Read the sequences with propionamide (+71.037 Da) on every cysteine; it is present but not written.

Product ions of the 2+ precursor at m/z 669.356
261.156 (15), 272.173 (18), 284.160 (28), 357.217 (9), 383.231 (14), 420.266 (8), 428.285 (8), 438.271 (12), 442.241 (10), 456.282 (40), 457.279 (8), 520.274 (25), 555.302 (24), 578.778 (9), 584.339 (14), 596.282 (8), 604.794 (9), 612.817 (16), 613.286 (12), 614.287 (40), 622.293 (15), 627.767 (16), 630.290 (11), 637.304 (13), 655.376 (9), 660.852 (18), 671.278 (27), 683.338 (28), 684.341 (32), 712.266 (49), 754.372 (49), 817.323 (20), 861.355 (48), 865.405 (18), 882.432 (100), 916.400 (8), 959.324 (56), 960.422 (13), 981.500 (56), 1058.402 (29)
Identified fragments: 261.156 [y3 +GGK], 520.274 [y6 +STA], 683.338 [y7 +Y], 754.372 [y8 +A], 882.432 [y9 +Q], 981.500 [y10 +V], 555.302 [y11++ +K], 612.817 [y12++ +D], 357.217 [b3 +LDK], 456.282 [b4 +V], 584.339 [b5 +Q], 655.376 [b6 +A], 865.405 [y9-NH3], 438.271 [b4-H2O], 428.285 [a4], 660.852 [prec-NH3++]
Putative peptide: LDKVQAYSTAGGK
Probability correct: 99%
Chemical formula: C58H96N16O20
Monoisotopic mass: 1336.6987 Da
Bond coverage: 8 of 12
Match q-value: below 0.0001
Protein match: Gap junction alpha-1 protein (GJA1, P17302)
Location: 11-23
Observed mass: 1336.697 Da
Order not shown by the fragments: S8-A10, G11-K13

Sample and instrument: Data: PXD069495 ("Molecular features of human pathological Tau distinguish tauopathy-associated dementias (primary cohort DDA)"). Biological source: Homo sapiens. Experimental condition: material: cerebral cortex; clinical group: Alzheimer disease; extract: sarkosyl-insoluble fraction. Enzymatic digestion was performed using trypsin. Measurements were performed with timsTOF Pro as the instrument.